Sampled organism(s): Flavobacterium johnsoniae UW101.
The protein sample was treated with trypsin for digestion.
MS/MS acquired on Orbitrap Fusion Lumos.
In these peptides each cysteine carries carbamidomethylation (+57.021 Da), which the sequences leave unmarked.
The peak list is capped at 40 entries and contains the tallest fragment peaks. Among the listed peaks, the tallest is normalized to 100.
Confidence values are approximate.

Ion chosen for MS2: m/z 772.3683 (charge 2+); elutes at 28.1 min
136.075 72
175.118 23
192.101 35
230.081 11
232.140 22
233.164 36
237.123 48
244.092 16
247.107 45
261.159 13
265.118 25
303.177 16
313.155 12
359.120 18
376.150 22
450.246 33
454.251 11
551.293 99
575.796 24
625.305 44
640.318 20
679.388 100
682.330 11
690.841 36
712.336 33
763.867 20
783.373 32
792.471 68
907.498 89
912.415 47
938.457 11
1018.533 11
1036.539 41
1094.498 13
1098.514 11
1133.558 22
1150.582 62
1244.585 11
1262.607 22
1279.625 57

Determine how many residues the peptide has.
A total of 13 residues.

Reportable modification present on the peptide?
No, none to report.

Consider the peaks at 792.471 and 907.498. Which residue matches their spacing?
Measured gap 115.027 versus residue mass 115.027: a match to aspartate (D).

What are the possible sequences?
YTENEDIKTFAGR
Assignment confidence: 99%

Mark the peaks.
136.075 imm Y; 175.118 y(1); 232.140 y(2); 237.123 a(2); 244.092 internal EN; 247.107 b(2)-H2O; 265.118 b(2); 303.177 y(3); 359.120 internal NED; 376.150 b(3)-H2O; 450.246 y(4); 454.251 y(8)^2+; 551.293 y(5); 575.796 y(10)^2+; 640.318 y(11)^2+; 679.388 y(6); 682.330 y(12)-NH3^2+; 690.841 y(12)^2+; 792.471 y(7); 907.498 y(8); 1018.533 y(9)-H2O; 1036.539 y(9); 1094.498 b(9); 1133.558 y(10)-NH3; 1150.582 y(10); 1262.607 y(11)-NH3; 1279.625 y(11)
Another precursor seems to contribute: FIEKEYQYDSVEASPESHR [z=3] - 261.159 b(2); 625.305 y(5); 712.336 y(6); 783.373 y(7); 912.415 y(8); 938.457 b(7); 1098.514 y(10)